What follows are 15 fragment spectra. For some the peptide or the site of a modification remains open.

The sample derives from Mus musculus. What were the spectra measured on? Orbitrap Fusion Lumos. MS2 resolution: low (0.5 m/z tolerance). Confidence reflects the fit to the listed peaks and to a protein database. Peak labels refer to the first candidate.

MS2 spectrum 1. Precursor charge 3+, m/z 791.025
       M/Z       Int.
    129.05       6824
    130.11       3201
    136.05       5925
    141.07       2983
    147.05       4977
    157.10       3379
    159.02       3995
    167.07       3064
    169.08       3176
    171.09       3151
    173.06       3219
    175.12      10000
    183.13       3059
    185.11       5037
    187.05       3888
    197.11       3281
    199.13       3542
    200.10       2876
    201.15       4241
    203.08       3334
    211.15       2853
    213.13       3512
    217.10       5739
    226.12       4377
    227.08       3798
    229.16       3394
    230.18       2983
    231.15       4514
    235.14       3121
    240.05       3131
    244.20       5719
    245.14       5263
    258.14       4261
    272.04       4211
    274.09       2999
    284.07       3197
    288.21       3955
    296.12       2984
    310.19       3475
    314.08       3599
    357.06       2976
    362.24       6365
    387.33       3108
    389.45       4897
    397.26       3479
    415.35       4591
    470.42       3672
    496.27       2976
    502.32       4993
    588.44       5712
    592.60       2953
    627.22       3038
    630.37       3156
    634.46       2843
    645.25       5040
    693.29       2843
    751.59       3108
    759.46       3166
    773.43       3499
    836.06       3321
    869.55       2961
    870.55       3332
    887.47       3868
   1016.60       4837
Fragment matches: nothing assigned
Putative IDs: no peptide assigned

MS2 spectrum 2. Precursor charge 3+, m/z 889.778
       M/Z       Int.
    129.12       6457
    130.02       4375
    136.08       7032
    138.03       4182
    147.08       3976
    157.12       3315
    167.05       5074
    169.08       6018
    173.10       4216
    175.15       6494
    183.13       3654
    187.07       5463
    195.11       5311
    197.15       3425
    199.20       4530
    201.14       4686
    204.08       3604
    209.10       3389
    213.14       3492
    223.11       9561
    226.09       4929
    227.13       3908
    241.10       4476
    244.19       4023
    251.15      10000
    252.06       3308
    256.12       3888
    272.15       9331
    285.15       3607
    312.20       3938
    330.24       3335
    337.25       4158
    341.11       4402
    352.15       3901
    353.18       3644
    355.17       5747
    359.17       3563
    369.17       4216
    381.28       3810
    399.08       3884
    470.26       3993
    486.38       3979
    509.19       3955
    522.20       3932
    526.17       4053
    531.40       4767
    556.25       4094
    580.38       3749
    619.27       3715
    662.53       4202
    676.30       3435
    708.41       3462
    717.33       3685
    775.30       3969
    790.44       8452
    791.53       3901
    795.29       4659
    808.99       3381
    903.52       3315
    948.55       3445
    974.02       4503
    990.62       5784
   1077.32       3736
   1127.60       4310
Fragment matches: nothing assigned
Putative IDs: no peptide assigned

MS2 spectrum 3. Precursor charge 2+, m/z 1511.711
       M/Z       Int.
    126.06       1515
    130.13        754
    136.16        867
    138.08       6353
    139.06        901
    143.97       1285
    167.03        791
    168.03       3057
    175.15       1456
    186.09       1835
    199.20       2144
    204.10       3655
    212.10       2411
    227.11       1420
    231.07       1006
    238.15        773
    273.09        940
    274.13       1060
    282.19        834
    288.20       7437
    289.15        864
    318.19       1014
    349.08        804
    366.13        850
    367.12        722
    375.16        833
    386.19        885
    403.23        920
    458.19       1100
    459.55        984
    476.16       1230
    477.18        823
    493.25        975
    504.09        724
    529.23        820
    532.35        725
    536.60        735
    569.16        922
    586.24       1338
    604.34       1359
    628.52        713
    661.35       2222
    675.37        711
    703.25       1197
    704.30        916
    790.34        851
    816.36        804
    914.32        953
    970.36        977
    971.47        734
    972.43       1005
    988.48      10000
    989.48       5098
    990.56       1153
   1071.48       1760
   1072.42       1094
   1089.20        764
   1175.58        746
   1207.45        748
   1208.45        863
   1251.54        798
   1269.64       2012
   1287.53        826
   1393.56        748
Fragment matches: nothing assigned
Putative IDs: not identified

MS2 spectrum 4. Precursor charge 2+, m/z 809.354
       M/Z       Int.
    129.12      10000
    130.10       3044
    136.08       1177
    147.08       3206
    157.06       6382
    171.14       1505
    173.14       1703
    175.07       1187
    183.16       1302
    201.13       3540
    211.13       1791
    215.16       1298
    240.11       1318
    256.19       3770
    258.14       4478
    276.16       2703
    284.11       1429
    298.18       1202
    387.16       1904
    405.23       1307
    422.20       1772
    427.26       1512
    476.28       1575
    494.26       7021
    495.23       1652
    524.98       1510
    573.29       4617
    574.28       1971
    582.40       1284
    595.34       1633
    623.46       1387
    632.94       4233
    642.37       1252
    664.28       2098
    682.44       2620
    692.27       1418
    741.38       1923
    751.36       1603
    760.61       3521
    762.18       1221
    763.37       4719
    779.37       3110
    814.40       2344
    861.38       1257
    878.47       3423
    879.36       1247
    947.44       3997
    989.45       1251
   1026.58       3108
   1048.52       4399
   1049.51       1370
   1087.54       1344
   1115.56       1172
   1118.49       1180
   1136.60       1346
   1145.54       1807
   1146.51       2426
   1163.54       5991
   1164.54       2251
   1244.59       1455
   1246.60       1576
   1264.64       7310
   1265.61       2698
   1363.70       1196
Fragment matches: y1 175.07 | y2 276.16 | y9 1146.51 | b5 573.29 | y1-H2O 157.06 | y8-H3PO4 947.44 | y9-H3PO4 1048.52 | y9-H3PO4++ 524.98 | y10-H3PO4 1163.54 | y10-H3PO4++ 582.40 | y12-H3PO4 1363.70 | y12-H3PO4++ 682.44 | b11-H3PO4 1244.59 | a1 129.12 | a2 258.14 | prec-H3PO4++ 760.61 | b5 M+1 574.28 | y9-H3PO4 M+1 1049.51 | y10-H3PO4 M+1 1164.54
Putative IDs:
1) READTRSS[Phospho]PFDTR - low, 40%
2) READTRS[Phospho]SPFDTR - very low, 30%
3) READT[Phospho]RSSPFDTR - very low, 10%
4) READTRSSPFDT[Phospho]R - very low, 10%

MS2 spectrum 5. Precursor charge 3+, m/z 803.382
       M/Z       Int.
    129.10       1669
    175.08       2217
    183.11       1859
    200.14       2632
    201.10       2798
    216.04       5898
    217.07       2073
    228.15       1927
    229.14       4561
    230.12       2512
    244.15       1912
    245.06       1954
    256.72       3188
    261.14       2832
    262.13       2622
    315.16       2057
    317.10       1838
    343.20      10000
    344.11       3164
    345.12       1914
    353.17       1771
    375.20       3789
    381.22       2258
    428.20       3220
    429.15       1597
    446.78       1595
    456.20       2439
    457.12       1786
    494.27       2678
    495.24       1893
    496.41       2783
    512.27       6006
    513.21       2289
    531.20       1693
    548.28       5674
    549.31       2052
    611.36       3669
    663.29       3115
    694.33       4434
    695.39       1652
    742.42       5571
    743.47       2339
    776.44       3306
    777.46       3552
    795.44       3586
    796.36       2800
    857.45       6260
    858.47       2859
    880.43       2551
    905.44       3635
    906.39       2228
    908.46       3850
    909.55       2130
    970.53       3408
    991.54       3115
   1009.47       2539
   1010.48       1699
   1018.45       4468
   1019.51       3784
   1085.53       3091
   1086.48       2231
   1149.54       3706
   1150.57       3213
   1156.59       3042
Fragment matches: y1 175.08 | y2 262.13 | y3 375.20 | y4 512.27 | y4++ 256.72 | y5 611.36 | y6 742.42 | y7 857.45 | y8 970.53 | y9 1085.53 | y10 1156.59 | b3 353.17 | b6 694.33 | b7 795.44 | b8 908.46 | b13++ 776.44 | y2-H2O 244.15 | y2-NH3 245.06 | y4-H2O 494.27 | b9-H3PO4 991.54 | b9-H3PO4++ 496.41 | y4 M+1 513.21 | b6 M+1 695.39 | y6 M+1 743.47 | y7 M+1 858.47 | b8 M+1 909.55 | y9 M+1 1086.48
Putative IDs:
1) VPRPEDTLT[Phospho]YADLDMVHLSR - high, 85%
2) VPRPEDTLTY[Phospho]ADLDMVHLSR - very low, 15%
Calculated mass: 2407.1243 Da
Source protein: Tyrosine-protein phosphatase non-receptor type substrate 1 (Sirpa, P97797)
Stretches of unproven order: V1-R3, P4-D6, T9-Y10

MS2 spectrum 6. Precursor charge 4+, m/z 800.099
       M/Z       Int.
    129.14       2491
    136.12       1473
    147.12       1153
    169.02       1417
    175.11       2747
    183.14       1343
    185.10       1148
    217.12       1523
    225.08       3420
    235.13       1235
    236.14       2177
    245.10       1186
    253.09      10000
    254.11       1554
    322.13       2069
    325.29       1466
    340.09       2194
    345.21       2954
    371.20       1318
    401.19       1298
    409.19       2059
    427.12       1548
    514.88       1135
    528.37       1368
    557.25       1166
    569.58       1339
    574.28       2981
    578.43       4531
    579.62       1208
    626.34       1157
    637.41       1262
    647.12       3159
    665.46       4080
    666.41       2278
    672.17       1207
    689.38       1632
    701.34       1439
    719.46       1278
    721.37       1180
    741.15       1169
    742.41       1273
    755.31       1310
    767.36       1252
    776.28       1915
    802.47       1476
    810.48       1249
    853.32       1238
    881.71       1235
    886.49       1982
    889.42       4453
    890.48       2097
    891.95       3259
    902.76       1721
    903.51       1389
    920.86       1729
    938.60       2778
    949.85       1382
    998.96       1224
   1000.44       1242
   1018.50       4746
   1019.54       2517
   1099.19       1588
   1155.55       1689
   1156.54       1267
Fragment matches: y1 175.11 | y3 345.21 | y5 574.28 | y6 689.38 | y7 802.47 | y8 889.42 | y9 1018.50 | y10 1155.55 | y10++ 578.43 | y11++ 647.12 | y16++ 881.71 | y17++ 938.60 | y20++ 1099.19 | b2 253.09 | b3 340.09 | b4 427.12 | y5-NH3 557.25 | b3-H2O 322.13 | a2 225.08 | y23+++ or y24-H3PO4+++ 891.95 | b9-H3PO4 or y9-H2O 1000.44 | imm(Y) 136.12 | y8 M+1 890.48 | y9 M+1 1019.54 | y10 M+1 1156.54
Putative IDs:
1) DHSSPFYS[Phospho]PSHNGLLADHHESLDNDVAR - moderate, 80%
2) DHSS[Phospho]PFYSPSHNGLLADHHESLDNDVAR - very low, 15%
Source protein: PALM2-AKAP2 fusion protein (Pakap, O54931)

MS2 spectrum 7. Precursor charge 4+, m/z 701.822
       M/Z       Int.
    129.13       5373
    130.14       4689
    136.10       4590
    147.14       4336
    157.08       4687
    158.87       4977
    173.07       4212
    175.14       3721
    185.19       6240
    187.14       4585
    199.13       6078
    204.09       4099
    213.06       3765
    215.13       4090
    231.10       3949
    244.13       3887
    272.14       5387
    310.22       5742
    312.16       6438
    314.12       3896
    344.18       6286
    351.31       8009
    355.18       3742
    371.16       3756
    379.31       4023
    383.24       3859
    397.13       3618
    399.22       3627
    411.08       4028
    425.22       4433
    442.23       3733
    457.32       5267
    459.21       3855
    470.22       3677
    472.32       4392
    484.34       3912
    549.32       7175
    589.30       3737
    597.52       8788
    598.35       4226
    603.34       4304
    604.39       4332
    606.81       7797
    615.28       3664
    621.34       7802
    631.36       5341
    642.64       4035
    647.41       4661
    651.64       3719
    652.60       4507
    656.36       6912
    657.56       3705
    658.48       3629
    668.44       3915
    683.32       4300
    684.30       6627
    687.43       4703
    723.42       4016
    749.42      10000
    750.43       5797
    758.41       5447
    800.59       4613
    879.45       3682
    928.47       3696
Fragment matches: y1 147.14 | y2 310.22 | y3 425.22 | y5 621.34 | y7 879.45 | b13++ 758.41 | imm(Y) 136.10
Putative IDs:
1) EHS[Phospho]NEHVTESVADLLALEEPVDYK - moderate, 70%
2) EHSNEHVT[Phospho]ESVADLLALEEPVDYK - very low, 15%
3) EHSNEHVTES[Phospho]VADLLALEEPVDYK - very low, 10%
Source protein: Sodium-dependent neutral amino acid transporter SLC6A17 (Slc6a17, Q8BJI1)

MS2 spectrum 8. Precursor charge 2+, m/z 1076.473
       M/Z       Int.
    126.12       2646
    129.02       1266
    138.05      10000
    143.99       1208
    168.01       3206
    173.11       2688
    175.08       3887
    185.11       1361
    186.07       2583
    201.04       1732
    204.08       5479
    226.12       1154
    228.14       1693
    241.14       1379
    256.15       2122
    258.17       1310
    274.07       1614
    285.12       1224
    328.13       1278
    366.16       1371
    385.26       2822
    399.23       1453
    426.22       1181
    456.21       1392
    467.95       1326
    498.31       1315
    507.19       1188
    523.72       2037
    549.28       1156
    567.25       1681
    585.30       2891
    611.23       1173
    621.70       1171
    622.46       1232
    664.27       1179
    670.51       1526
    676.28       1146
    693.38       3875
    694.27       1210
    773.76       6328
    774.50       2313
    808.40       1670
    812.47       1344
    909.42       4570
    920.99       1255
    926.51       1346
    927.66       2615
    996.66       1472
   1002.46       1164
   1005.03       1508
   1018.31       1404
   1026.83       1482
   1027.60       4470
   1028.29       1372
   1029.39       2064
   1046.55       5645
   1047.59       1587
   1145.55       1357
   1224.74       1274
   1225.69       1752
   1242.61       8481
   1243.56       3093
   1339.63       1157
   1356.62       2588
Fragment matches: y1 175.08 | y5 693.38 | y6 808.40 | y7 909.42 | y8 1046.55 | y10 1242.61 | y11 1356.62 | b2 201.04 | b3 258.17 | y5-NH3 676.28 | y11-NH3 1339.63 | y16-H3PO4++ 927.66 | b5-H3PO4 456.21 | b6-H3PO4 585.30 | b8-H3PO4 812.47 | a2 173.11 | y9 or b11-H3PO4 1145.55 | prec-H3PO4++ 1027.60 | y5 M+1 694.27 | y8 M+1 1047.59
Putative IDs:
1) SLGS[Phospho]EEINPVHTDNFQER - high, 90%
2) S[Phospho]LGSEEINPVHTDNFQER - very low, 10%
Calculated mass: 2150.9270 Da
Source protein: Fractalkine (Cx3cl1, O35188)
Stretches of unproven order: S1-L2, S4-I7, P9-V10, N14-E17

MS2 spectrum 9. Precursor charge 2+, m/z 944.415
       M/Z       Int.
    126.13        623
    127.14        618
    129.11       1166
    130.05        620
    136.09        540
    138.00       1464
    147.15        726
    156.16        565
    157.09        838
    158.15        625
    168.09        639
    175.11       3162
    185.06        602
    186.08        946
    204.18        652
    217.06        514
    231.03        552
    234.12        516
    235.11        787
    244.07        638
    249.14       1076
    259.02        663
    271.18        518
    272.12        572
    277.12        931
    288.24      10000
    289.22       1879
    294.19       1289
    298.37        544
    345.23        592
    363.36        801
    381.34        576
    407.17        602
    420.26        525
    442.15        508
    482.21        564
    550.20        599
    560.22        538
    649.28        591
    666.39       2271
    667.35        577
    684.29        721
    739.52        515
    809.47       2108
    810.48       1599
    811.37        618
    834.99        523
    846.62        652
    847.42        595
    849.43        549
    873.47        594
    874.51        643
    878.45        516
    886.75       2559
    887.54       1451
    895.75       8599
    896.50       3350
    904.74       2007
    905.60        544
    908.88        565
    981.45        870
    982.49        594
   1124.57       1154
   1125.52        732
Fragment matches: y1 175.11 | y2 288.24 | y7 809.47 | b2 294.19 | b3 381.34 | b4 482.21 | b6 684.29 | y1-H2O 157.09 | y2-NH3 271.18 | b2-NH3 277.12 | b3-H2O 363.36 | b6-H2O 666.39 | b9-H3PO4 981.45 | a1 129.11 | prec-H3PO4++ 895.75 | b9-H3PO4 M+1 982.49
Putative IDs:
1) RHSTSDLS[Phospho]DATFSDIR - low, 40%
2) RHSTS[Phospho]DLSDATFSDIR - very low, 35%
3) RHS[Phospho]TSDLSDATFSDIR - very low, 5%
4) something unlisted - very low, 20%

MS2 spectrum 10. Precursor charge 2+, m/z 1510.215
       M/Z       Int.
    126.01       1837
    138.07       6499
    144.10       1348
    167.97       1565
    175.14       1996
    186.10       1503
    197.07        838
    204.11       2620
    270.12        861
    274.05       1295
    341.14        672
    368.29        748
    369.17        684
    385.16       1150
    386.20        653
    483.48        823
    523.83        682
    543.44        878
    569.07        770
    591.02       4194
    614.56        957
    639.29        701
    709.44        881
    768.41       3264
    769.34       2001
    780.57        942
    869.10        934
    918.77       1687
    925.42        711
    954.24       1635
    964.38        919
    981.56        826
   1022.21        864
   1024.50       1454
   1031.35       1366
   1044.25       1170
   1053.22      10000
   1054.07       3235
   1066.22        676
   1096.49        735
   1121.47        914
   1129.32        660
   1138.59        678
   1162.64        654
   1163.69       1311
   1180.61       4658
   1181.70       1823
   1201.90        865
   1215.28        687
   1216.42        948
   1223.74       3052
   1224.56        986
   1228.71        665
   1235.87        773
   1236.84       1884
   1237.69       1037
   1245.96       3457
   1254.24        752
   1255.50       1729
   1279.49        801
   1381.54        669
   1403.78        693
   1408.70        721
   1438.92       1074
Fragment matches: nothing assigned
Putative IDs: not identified

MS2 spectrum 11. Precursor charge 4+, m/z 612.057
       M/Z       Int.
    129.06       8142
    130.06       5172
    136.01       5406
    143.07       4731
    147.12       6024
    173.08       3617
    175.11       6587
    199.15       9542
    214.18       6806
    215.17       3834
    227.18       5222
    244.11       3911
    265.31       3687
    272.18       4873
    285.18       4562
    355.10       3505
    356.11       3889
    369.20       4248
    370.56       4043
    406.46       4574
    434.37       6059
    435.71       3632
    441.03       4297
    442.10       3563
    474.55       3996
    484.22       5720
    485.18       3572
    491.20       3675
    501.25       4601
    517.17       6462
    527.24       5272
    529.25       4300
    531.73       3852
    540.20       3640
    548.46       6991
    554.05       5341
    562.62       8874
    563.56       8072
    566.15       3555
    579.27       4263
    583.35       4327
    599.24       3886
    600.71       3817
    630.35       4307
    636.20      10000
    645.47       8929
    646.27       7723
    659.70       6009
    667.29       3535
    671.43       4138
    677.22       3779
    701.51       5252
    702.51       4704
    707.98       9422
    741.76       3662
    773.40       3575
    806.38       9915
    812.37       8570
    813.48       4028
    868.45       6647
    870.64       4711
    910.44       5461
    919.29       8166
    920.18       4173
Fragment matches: y1 175.11 | y4 529.25 | y11++ 677.22 | y12++ 741.76 | y15++ 919.29 | b2 227.18 | a2 199.15 | y7 or y14++ 870.64
Putative IDs:
1) ILGSAS[Phospho]PEEEQEKPILDRPTR - moderate, 80%
2) ILGS[Phospho]ASPEEEQEKPILDRPTR - very low, 20%
Source protein: SUZ RNA-binding domain-containing (Szrd1, Q6NXN1)

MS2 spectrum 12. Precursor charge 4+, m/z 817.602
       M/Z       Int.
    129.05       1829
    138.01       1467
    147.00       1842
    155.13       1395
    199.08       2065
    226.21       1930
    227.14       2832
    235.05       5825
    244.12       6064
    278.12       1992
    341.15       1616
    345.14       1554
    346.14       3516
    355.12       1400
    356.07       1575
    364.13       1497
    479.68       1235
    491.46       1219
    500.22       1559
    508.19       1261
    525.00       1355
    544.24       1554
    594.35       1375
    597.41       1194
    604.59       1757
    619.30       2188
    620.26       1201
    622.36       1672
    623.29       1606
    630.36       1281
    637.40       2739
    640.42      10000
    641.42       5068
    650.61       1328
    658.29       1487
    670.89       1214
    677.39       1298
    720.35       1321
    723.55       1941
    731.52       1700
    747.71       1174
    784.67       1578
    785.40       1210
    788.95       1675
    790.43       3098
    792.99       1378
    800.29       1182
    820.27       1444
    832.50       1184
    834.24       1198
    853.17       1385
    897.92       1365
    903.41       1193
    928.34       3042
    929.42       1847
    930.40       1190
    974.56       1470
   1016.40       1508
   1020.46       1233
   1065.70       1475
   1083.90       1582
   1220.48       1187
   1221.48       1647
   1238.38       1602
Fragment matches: nothing assigned
Putative IDs: no reliable match

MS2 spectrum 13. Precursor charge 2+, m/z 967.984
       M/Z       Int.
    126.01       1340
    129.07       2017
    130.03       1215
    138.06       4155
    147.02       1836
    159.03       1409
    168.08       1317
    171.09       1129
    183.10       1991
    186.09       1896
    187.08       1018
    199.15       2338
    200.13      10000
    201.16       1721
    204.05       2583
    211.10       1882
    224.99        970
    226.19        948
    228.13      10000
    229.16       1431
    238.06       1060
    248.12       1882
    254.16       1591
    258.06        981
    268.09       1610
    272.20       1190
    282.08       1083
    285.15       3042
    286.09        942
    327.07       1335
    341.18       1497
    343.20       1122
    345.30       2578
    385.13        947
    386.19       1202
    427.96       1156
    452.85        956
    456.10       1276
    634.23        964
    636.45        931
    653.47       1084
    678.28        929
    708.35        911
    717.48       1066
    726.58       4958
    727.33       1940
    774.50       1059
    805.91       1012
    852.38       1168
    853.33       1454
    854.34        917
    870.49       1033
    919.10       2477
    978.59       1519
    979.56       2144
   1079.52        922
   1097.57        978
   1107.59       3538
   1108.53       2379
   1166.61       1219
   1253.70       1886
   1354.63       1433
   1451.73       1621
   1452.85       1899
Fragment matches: y1 147.02 | y2 248.12 | y3 345.30 | y8 979.56 | y13 1452.85 | b2 228.13 | b3 285.15 | b4 386.19 | y1-H2O 129.07 | y6-H2O 708.35 | y9-H3PO4 978.59 | y10-H3PO4 1079.52 | y11-H3PO4 1166.61 | y12-H3PO4 1253.70 | y13-H3PO4 1354.63 | y14-H3PO4 1451.73 | b2-NH3 211.10 | b3-NH3 268.09 | b7-H2O 653.47 | a2 200.13 | y6 or y14-H3PO4++ 726.58 | prec-H3PO4++ 919.10
Putative IDs:
1) NLGTPTSSTPRPSIT[Phospho]PTK - low, 55%
2) NLGTPTSS[Phospho]TPRPSITPTK - very low, 15%
3) NLGTPTSSTPRPS[Phospho]ITPTK - very low, 15%
4) NLGTPTSST[Phospho]PRPSITPTK - very low, 10%
Source protein: Phospholipid transfer protein C2CD2L (C2cd2l, Q80X80)

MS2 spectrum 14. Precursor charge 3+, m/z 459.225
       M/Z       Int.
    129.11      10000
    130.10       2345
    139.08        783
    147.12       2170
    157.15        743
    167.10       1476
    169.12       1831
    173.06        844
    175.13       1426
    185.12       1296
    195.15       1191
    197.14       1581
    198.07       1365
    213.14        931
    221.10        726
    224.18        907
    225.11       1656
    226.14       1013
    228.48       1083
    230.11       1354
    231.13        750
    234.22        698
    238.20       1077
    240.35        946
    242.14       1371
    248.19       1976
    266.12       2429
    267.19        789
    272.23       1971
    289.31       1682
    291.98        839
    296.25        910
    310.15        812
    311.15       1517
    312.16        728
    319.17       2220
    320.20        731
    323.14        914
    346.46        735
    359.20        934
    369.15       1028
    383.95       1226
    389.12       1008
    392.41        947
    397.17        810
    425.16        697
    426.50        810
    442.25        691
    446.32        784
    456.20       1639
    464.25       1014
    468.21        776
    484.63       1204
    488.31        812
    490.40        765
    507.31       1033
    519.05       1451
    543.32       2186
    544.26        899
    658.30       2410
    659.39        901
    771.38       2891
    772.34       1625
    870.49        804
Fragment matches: y1 147.12 | y3 319.17 | y4 456.20 | y5 543.32 | y5++ 272.23 | y6 658.30 | y7 771.38 | y8 870.49 | b2 242.14 | y1-H2O 129.11 | b2-H2O 224.18 | b5-H3PO4 507.31 | b3-H3PO4 or b6-H3PO4++ 311.15 | y5 M+1 544.26 | y6 M+1 659.39 | y7 M+1 772.34
Putative IDs:
1) LKS[Phospho]PVLDSHGDK - very high, 99%
Calculated mass: 1374.6544 Da
Source protein: Protein prune homolog 2 (Prune2, Q52KR3)
Stretches of unproven order: L1-K2, S3-P4, G10-D11

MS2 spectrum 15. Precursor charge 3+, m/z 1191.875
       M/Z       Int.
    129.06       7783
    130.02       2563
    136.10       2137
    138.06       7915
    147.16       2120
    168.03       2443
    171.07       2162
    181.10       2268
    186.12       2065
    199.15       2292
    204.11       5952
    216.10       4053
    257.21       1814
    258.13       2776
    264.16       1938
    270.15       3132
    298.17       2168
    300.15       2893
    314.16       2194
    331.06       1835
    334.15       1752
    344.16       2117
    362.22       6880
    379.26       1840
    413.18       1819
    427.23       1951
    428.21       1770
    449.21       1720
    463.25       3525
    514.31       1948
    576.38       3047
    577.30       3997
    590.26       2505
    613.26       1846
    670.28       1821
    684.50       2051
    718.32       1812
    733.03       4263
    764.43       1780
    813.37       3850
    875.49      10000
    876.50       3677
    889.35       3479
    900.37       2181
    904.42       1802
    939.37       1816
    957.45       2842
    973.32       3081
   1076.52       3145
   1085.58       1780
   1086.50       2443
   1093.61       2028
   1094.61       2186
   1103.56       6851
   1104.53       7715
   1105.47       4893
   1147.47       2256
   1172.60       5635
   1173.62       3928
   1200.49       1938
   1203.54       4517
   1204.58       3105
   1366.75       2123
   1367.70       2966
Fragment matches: y1 147.16 | y2++ 138.06 | y3 362.22 | y4 463.25 | y5 576.38 | y8 875.49 | y10 1103.56 | y12 1367.70 | y12++ 684.50 | y13++ 733.03 | b8 813.37 | b10 957.45 | b11 1104.53 | b12 1203.54 | y1-H2O 129.06 | y2-H2O 257.21 | y2-NH3 258.13 | y3-H2O 344.16 | y10-H2O 1085.58 | y11-H3PO4 1172.60 | y13-H3PO4 1366.75 | y20-H3PO4++ 1093.61 | b3-H2O 270.15 | a11 1076.52 | b11-H2O or y10-NH3 1086.50 | imm(Y) 136.10 | y8 M+1 876.50 | b11 M+1 1105.47 | y11-H3PO4 M+1 1173.62 | b12 M+1 1204.58
Putative IDs:
1) LSSVSSHDSGFVSQDPTYSKPPS[Phospho]PMPSDITSQK - high, 95%
Calculated mass: 3572.6018 Da
Source protein: Protein MTSS 2 (Mtss2, Q6P9S0)
Stretches of unproven order: L1-D8, S9-G10, S13-K20, P22-S23, P24-M25, P26-D28